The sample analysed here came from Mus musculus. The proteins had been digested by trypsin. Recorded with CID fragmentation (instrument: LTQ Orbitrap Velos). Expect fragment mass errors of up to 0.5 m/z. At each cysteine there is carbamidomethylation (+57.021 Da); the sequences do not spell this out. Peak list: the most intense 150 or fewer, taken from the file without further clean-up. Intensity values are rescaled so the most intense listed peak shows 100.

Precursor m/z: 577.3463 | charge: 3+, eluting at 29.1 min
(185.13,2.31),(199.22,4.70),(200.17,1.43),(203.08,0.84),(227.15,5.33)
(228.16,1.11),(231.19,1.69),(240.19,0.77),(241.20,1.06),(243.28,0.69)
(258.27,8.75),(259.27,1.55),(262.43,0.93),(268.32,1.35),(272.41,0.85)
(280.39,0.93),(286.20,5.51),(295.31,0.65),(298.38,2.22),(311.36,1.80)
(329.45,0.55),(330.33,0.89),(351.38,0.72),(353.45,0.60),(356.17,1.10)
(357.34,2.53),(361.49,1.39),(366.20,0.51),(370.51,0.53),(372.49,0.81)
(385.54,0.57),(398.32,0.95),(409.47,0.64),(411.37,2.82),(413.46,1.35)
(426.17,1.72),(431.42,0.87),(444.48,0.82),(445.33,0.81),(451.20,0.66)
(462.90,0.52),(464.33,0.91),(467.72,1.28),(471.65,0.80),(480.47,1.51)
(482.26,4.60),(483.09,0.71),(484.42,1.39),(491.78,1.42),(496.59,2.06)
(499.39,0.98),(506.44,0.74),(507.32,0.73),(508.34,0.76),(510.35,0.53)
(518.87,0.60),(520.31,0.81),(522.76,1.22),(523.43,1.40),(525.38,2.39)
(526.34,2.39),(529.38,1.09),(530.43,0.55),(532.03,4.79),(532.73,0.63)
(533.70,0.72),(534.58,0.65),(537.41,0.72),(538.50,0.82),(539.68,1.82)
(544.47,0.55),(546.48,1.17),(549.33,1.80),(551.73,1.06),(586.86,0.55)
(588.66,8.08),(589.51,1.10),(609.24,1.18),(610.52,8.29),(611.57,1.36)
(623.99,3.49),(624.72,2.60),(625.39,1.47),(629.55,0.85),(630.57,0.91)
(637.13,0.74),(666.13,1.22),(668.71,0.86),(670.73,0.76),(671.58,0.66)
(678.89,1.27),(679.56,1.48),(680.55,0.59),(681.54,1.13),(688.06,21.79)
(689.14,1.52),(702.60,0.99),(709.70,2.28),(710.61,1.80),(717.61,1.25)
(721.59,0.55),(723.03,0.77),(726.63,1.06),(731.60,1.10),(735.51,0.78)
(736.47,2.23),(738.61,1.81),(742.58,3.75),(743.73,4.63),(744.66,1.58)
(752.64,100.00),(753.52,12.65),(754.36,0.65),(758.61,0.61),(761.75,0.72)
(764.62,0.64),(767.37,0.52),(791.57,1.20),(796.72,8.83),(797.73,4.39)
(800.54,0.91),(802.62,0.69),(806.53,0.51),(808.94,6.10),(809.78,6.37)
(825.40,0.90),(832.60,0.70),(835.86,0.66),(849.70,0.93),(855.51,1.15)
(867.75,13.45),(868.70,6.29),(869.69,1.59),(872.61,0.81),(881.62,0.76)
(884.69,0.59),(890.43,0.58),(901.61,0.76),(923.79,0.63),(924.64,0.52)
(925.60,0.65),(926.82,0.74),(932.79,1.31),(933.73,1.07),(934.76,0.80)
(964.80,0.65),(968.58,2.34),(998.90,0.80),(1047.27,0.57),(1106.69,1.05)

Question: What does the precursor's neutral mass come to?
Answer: Neutral mass = 3 × (m/z − 1.00728) = 1729.017 Da.

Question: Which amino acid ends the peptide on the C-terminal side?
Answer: It is arginine (R).

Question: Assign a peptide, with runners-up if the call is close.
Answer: LLEQALVIEEQLR(+10)R(+10), confident

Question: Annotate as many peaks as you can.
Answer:
185.13	y1 +R(+10)
482.26	y7²⁺
532.03	y8²⁺ +V
588.66	y9²⁺ +L
623.99	y10²⁺ +A
688.06	y11²⁺ +Q
752.64	y12²⁺ +E
808.94	y13²⁺ +L
227.15	b2 +LL
199.22	a2

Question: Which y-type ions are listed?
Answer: y1, y7, y8, y9, y10, y11, y12 and y13.

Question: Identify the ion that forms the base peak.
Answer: For m/z 752.64, the assignment is y12²⁺: the last 12 residues (EQALVIEEQLRR), charge 2+.

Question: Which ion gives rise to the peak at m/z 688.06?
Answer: The peak at m/z 688.06 comes from y11²⁺, that is, the last 11 residues (QALVIEEQLRR), charge 2+.

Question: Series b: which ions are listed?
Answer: b2.